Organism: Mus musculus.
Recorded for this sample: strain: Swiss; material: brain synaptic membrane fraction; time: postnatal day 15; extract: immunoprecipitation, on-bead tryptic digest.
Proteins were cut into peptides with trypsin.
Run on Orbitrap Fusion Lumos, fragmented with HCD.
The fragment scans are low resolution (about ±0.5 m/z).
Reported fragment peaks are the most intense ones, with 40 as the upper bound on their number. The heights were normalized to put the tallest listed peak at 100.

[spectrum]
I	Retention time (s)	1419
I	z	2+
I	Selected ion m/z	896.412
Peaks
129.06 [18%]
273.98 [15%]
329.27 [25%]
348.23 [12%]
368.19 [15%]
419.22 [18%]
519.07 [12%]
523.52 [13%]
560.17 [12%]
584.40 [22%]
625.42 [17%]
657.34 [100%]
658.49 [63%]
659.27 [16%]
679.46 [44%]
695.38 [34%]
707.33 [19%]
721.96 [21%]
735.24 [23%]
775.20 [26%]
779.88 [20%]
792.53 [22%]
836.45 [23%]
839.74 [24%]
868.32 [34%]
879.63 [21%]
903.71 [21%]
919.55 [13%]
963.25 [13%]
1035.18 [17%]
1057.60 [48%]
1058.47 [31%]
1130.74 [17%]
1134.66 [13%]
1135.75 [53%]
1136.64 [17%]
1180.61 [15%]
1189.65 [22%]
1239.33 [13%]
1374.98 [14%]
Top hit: ADSSDKMPNDQALGSAGK
Assignment confidence: high
Lower-ranked matches: none found
Elemental formula: C71H118N22O30S
Explained intensity: 18%
Source protein: Neogenin (Neo1, P97798)
Position in protein: 1085-1102
Precursor neutral mass: 1790.809 Da
Matched peaks: y1-H2O 129.06; b3 273.98; y5 419.22; b7 735.24; y11 1057.60; y11 M+1 1058.47; b11 1189.65